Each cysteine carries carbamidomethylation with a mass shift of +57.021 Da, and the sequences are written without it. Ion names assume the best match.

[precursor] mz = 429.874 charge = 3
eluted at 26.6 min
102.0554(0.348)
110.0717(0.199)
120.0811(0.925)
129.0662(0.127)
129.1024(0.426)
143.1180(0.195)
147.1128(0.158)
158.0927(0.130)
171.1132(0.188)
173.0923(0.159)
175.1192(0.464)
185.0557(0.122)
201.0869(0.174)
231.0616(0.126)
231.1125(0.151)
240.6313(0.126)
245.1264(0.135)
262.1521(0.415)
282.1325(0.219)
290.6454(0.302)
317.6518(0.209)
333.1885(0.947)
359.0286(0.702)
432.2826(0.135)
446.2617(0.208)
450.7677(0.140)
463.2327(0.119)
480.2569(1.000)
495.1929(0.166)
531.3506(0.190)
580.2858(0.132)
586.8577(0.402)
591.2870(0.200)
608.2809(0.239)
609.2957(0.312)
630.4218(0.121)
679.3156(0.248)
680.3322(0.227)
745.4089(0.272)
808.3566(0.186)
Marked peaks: {"102.0554": "immonium E", "110.0717": "immonium H", "120.0811": "immonium F", "143.1180": "int. GI-28", "158.0927": "a(2)", "171.1132": "int. GI", "173.0923": "int. AE-28", "175.1192": "y(1)", "201.0869": "int. AE", "240.6313": "y(4)^2+", "245.1264": "y(2)-17", "262.1521": "y(2)", "333.1885": "y(3)", "463.2327": "y(4)-17", "480.2569": "y(4)", "495.1929": "b(5)", "580.2858": "a(6)", "591.2870": "y(5)-18", "608.2809": "b(6)", "609.2957": "y(5)", "679.3156": "b(7)", "680.3322": "y(6)", "808.3566": "b(8)"}
Best hit: GQDHGIAEFASR
ID confidence: 99%
Elemental formula: C54H82N18O19
Theoretical neutral mass: 1286.6004 Da
Matched intensity: 64%
Backbone bonds with an ion: 7 of 11
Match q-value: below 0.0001
Organism: Frankia alni
Precursor neutral mass: 1286.600 Da
Residues the ladder does not order: G1-G5

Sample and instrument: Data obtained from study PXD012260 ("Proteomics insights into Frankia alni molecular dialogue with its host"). The sample originates from Frankia alni ACN14a. Proteins briefly run into SDS-PAGE, excised as a single band, trypsin-digested; peptides analysed by nanoLC-MS/MS on a Q Exactive HF. Experimental condition: strain: ACN14a. Proteins were digested with trypsin.